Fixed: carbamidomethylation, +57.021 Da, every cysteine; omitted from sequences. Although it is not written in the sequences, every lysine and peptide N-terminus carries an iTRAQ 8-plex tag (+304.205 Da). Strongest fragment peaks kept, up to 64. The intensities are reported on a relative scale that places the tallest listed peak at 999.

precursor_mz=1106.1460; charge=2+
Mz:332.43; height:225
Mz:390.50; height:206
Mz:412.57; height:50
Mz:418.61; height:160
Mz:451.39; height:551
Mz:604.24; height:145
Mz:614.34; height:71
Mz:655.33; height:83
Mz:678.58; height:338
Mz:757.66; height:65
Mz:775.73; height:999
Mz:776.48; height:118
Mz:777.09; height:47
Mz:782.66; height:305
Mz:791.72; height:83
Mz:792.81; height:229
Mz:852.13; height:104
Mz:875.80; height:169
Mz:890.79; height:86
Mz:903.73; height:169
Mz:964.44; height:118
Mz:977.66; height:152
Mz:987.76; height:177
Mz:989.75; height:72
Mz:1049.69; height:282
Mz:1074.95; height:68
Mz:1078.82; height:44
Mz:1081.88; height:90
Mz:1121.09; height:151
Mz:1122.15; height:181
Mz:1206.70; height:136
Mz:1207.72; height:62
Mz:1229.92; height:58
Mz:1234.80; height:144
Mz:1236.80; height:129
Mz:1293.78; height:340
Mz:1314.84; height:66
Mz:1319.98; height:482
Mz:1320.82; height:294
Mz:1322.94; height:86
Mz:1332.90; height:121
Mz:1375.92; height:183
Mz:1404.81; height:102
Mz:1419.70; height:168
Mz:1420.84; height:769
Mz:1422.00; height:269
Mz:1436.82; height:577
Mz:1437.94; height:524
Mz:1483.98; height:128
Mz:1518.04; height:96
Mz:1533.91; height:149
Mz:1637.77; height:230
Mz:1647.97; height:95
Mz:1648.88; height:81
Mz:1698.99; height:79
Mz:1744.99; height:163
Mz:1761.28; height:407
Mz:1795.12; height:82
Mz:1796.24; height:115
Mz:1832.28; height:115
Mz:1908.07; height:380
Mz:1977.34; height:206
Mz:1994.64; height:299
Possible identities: {"IFLITLDNSDPNLK": "99%"}
PTMs: only the fixed ones
Precursor mass error: +0.1 ppm
Bonds covered: 9 of 13
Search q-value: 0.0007
Source protein: Ubiquitin conjugation factor E4 A (Ube4a, Q6P7A2)
Protein positions: 91-104
Residues the ladder does not order: F2-I4, D7-N8, P11-N12
Marked peaks: 390.50 (a1+), 418.61 (b1+), 451.39 (y1+), 604.24 (y8++), 678.58 (y3+ or b3+), 757.66 (y4-H2O+), 775.73 (y4+), 791.72 (b4+), 890.79 (y5+), 977.66 (y6+), 987.76 (b6-H2O+), 1206.70 (y8+), 1207.72 (y8+ 13C), 1234.80 (b8+), 1319.98 (y9+), 1320.82 (y9+ 13C), 1420.84 (y10+), 1422.00 (y10+ 13C), 1436.82 (b10+), 1437.94 (b10+ 13C), 1533.91 (y11+ or b11+), 1647.97 (b12+), 1648.88 (b12+ 13C), 1761.28 (b13+)

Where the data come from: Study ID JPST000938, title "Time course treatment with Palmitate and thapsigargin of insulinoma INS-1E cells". Organism of origin: Rattus rattus. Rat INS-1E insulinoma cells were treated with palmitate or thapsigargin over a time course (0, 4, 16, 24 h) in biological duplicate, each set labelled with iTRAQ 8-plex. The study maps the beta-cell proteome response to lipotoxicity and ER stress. Recorded for this sample: material: INS-1E insulinoma cells; strain: INS-1E. Digested with trypsin. Spectra from LTQ Orbitrap Velos, fragmentation method CID. Fragment masses are of low resolution, good to about 0.5 m/z.